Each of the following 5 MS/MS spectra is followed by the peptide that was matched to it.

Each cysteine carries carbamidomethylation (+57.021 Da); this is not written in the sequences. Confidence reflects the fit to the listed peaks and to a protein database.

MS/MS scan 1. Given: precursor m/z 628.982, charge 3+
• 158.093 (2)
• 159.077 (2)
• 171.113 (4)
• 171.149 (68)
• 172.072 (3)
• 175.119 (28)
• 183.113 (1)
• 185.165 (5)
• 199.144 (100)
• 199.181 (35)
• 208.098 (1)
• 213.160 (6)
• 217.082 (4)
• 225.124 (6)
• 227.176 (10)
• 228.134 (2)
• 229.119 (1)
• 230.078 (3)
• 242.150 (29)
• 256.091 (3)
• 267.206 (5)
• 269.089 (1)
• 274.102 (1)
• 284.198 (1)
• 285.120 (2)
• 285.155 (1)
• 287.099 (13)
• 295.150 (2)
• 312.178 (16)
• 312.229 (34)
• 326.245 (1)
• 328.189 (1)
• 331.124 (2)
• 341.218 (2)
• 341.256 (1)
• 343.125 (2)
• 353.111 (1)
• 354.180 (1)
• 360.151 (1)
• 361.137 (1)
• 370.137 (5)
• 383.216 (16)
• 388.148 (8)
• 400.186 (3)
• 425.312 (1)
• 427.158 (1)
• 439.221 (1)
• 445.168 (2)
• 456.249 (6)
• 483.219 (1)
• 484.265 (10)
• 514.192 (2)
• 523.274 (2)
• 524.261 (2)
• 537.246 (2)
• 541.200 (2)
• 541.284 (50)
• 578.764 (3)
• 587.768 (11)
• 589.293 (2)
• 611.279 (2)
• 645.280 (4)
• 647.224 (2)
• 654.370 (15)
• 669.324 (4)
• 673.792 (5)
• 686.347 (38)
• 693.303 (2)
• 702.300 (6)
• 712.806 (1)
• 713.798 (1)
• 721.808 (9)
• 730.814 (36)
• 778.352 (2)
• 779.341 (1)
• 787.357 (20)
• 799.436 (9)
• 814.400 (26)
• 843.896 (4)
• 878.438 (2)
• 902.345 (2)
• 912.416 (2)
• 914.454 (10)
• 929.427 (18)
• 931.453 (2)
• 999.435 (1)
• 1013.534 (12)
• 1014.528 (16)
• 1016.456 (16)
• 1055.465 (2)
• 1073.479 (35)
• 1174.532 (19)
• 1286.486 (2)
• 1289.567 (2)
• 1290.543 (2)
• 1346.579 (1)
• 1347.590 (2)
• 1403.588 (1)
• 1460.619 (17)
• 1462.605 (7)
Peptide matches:
1) VVIIGGGDTGSDCLGTAHR, 99%
Identified fragments: 199.144 b2, 171.149 a2, 541.284 y5, 730.814 y15 2+, 1073.479 y10, 199.181 int II-CO, 312.229 b3, 175.119 y1, 814.400 y7, 787.357 y16 2+, 1174.532 y11, 929.427 y8, 1460.619 y15, 383.216 y3, 312.178 y2, 1016.456 y9, 654.370 y6, 287.099 int GGGD, 587.768 y11 2+, 227.176 int II, 484.265 y4, 721.808 y15-H2O 2+, 213.160 int VI, 702.300 y14 2+, 673.792 y13 2+, 185.165 int VI-CO, 171.113 int IG, 217.082 int DT, 843.896 y17 2+, 645.280 y12 2+, 172.072 int GGG, 230.078 int GGD, 578.764 y11-H2O 2+, 256.091 int GDT-H2O, 331.124 int GGDT, 537.246 y10 2+, 523.274 y5-H2O, 524.261 y5-NH3, 1055.465 y10-H2O, 778.352 y16-H2O 2+, 1289.567 y12, 341.218 int IIGG, 1347.590 y13 isotope, 228.134 int IGG, 159.077 int TG, 693.303 y14-H2O 2+, 158.093 y1-NH3, 295.150 y2-NH3, 425.312 b4, 1346.579 y13, 999.435 y9-NH3, 1403.588 y14, 285.155 int IGGG, 284.198 int IIG, 274.102 int GDT, 361.137 int DTGS, 326.245 int VII

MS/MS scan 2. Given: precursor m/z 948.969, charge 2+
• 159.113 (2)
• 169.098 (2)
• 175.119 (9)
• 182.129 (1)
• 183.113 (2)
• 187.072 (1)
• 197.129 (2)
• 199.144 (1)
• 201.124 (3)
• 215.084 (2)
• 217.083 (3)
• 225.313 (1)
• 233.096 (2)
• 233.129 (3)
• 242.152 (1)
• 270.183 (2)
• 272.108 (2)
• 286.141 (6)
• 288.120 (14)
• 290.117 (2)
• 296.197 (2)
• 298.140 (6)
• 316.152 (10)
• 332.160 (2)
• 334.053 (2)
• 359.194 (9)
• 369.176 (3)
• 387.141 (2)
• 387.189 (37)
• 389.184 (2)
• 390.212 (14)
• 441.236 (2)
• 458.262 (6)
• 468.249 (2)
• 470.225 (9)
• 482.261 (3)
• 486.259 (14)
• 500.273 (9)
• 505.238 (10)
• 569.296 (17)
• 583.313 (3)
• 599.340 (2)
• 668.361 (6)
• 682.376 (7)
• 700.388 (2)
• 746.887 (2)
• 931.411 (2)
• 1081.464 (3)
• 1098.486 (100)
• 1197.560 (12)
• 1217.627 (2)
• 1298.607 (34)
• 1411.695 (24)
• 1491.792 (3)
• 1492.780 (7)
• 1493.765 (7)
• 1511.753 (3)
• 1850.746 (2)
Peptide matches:
1) VTEAVVTVPAYFDDSQR, 99%
Source protein: Chaperone protein DnaK (dnaK, D8PE01)
Identified fragments: 1098.486 y9, 1298.607 y11, 390.212 y3, 1197.560 y10, 505.238 y4, 175.119 y1, 500.273 b5, 682.376 b7-H2O, 1081.464 y9-NH3, 482.261 b5-H2O, 201.124 b2, 197.129 int VP, 599.340 b6, 700.388 b7, 169.098 int PA, 183.113 b2-H2O, 270.183 int AVV, 332.160 int PAY, 199.144 int VV

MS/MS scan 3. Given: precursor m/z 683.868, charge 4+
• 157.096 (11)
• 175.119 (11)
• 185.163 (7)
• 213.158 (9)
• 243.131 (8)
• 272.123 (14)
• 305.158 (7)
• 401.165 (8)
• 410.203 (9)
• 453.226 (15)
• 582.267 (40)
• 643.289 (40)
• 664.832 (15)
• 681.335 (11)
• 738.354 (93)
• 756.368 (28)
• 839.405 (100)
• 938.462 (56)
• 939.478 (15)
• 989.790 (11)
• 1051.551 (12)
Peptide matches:
1) VGDEIEIVGLRPTQSTVVTGVEMFR, 99%
Source protein: Elongation factor Tu (tufB, A0A0K2G9S8)
Identified fragments: 839.405 y7, 738.354 y6, 643.289 b6, 582.267 y4, 756.368 b7, 453.226 y3, 272.123 b3, 157.096 b2, 681.335 y5, 175.119 y1, 213.158 int IV, 401.165 b4, 243.131 int EI, 305.158 y2-NH3, 185.163 int IV-CO

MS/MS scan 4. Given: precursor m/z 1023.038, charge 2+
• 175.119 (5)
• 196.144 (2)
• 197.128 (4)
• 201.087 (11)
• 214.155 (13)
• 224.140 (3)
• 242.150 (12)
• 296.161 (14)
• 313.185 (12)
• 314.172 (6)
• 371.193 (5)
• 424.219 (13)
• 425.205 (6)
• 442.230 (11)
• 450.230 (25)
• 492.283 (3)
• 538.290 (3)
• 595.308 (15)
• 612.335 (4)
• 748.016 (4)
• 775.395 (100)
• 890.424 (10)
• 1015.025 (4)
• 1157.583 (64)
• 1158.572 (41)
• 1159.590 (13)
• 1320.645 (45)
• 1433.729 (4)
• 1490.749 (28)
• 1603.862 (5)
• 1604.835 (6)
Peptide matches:
1) QLAELGIYPAVDPLDSTSR, 99%
Identified fragments: 775.395 y7, 1157.583 y11, 1320.645 y12, 1490.749 y14, 450.230 y4, 595.308 b6-NH3, 296.161 b3-NH3, 214.155 a2, 424.219 b4-H2O, 242.150 b2, 313.185 b3, 442.230 b4, 201.087 int AE, 890.424 y8, 425.205 b4-NH3, 314.172 int LAE, 175.119 y1, 371.193 int AELG, 1433.729 y13, 612.335 b6, 538.290 b5-NH3, 224.140 b2-H2O

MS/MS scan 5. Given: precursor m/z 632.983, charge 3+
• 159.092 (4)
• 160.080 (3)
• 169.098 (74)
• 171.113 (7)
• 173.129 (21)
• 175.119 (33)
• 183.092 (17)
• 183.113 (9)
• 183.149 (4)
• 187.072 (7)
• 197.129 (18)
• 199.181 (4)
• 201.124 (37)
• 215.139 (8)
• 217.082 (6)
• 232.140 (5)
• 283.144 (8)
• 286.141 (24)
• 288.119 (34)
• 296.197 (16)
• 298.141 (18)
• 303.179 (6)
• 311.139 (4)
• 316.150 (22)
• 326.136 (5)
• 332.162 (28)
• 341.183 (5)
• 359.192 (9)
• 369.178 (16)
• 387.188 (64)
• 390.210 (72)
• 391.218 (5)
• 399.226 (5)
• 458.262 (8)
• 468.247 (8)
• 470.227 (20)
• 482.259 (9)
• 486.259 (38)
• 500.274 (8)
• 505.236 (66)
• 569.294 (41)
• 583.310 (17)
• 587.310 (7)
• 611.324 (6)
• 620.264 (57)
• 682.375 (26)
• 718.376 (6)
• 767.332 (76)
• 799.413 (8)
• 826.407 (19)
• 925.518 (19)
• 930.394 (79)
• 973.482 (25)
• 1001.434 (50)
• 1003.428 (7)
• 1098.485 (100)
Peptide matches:
1) VTEAVVTVPAYFDDSQR, 99%
Source protein: Chaperone protein DnaK (dnaK, D8PE01)
Identified fragments: 1098.485 y9, 930.394 y7, 767.332 y6, 169.098 int PA, 390.210 y3, 505.236 y4, 620.264 y5, 1001.434 y8, 201.124 b2, 175.119 y1, 332.162 int PAY, 682.375 b7-H2O, 173.129 a2, 197.129 int VP, 183.113 b2-H2O, 482.259 b5-H2O, 500.274 b5, 283.144 int YF-CO, 171.113 int AV, 303.179 y2, 399.226 int EAVV, 311.139 int YF

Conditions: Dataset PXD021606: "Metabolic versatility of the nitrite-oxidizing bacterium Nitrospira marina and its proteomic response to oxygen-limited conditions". Sample species: Nitrospira marina Nb-295. Nitrospira marina Nb-295 genome was analysed and its physiology tested; the proteome was compared between cultures grown at atmospheric O2 (~200 µM) and O2-limiting conditions (~5.6 µM). Cells were harvested in exponential growth from replicate cultures of each treatment and analysed by shotgun proteomics with spectral counting. The protease used was trypsin. The peptides were measured on Q Exactive.